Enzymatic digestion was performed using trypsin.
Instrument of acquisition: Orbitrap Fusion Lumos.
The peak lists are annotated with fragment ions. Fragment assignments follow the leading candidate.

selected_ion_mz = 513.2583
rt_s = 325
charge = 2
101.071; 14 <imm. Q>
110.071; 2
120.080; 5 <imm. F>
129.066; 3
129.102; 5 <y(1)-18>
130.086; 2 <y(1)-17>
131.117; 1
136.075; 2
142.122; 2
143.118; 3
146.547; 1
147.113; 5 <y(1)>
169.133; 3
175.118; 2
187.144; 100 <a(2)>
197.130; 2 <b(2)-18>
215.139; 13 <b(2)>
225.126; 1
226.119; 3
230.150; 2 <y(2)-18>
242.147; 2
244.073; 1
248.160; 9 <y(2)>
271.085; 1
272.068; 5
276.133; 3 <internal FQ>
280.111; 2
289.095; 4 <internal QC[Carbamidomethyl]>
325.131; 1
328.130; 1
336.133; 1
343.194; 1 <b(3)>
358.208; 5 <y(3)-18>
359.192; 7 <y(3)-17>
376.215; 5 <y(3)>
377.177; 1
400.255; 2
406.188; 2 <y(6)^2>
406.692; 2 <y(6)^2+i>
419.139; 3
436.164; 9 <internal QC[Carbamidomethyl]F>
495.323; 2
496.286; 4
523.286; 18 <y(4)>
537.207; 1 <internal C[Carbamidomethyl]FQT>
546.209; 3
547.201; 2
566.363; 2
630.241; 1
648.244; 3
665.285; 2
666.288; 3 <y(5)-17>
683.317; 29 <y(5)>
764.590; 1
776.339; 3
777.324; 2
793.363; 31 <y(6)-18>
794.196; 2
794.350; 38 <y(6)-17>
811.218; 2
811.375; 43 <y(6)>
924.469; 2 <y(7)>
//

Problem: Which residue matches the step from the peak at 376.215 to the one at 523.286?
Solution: Measured gap 147.071 versus residue mass 147.068: a match to phenylalanine (F).

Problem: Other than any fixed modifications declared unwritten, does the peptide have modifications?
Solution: Yes, the peptide bears carbamidomethylation on C4.

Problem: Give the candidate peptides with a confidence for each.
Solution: TLQC[Carbamidomethyl]FQTK
Conf.: confident
Competing matches: n/a

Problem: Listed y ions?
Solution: y1, y2, y3, y4, y5, y6 and y7.

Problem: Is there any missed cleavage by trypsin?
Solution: None present.